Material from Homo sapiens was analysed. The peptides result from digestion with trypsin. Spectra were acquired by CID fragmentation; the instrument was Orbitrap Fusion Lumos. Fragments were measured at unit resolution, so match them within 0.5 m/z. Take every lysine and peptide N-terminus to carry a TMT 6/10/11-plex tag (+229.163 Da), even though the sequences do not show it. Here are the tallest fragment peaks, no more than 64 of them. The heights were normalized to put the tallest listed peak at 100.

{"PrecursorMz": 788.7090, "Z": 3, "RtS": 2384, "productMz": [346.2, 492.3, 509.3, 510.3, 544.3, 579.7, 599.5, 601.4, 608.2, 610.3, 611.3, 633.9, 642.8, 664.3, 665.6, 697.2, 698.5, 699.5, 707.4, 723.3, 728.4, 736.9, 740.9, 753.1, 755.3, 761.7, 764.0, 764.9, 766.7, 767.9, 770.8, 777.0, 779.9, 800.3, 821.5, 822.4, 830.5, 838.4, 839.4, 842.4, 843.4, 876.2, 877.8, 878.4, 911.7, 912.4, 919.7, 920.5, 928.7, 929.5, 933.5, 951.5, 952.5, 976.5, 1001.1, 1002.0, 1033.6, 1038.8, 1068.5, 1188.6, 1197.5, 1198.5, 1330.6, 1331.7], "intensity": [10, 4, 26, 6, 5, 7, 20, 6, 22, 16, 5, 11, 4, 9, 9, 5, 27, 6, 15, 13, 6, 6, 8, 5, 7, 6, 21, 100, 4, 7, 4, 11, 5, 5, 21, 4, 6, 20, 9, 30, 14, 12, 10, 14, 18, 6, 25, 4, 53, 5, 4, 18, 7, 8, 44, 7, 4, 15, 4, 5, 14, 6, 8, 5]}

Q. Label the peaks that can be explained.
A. {"y3": 346.2, "y4": 509.3, "y5": 610.3, "y6": 723.3, "y7": 838.4, "y8": 951.5, "b4": 728.4, "b5": 842.4, "b7": 1068.5, "b8": 1197.5, "b8^2": 599.5, "b9^2": 642.8, "b10^2": 707.4, "b11^2": 764.0, "b12^2": 821.5, "b13^2": 877.8, "b14^2": 928.7, "b16^2": 1038.8, "y8-H2O": 933.5, "b9-H2O^2": 633.9, "b10-H2O^2": 698.5, "b14-H2O^2": 919.7, "b15-H2O^2": 1001.1, "y4 M+1": 510.3, "y5 M+1": 611.3, "y7 M+1": 839.4, "b5 M+1": 843.4, "y8 M+1": 952.5, "b8 M+1": 1198.5}

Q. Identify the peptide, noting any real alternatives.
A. GM[Oxidation]FFNPEESELDLTYGNR
Confidence in the match: 0.99

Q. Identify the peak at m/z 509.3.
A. The signal at m/z 509.3 corresponds to y4, namely the last 4 residues (YGNR), charge 1+.

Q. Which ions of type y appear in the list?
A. y3, y4, y5, y6, y7 and y8.

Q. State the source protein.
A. Glucose-6-phosphate 1-dehydrogenase (G6PD, P11413), residues 410 to 427.

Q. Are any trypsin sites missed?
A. It has none.